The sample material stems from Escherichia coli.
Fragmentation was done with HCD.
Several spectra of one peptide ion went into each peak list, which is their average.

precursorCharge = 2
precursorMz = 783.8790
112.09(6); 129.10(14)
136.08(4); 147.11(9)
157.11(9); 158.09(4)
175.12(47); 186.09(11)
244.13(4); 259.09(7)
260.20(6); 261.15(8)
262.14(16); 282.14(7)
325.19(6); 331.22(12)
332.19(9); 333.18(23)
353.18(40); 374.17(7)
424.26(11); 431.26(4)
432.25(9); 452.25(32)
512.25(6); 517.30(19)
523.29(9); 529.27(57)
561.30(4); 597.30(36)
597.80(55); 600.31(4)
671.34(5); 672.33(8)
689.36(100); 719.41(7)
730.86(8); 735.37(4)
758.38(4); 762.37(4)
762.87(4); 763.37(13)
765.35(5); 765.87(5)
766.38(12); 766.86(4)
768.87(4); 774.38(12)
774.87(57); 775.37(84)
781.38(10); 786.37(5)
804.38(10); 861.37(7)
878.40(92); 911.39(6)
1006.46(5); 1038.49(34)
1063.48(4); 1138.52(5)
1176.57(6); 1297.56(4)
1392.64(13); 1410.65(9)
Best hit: RIGSDAYN[Deamidated]QGLSER
ID confidence: near certain
Elemental formula: C64H103N21O25; Monoisotopic mass: 1565.7434 Da; Matched intensity: 59%; From protein: Outer membrane protein A (ompA, P0A910); Position in protein: 263-276
What each peak is:
imm R-NH3 112.09
imm Y 136.08
y1-H2O 157.11
y1-NH3 158.09
y1 175.12
int QG 186.09
y3-NH3 374.17
b5-NH3 512.25
b5 529.27
y5 561.30
b6 600.31
y6-H2O 671.34
y6-NH3 672.33
y6 689.36
a7 735.37
b7 763.37
prec-H2O++ 774.87
prec-NH3++ 775.37
y7-H2O 786.37
y7 804.38
b8-NH3 861.37
b8 878.40
b9 1006.46
y9 1038.49
b10 1063.48
b11 1176.57
y12 1297.56
b13 1392.64
y13 1410.65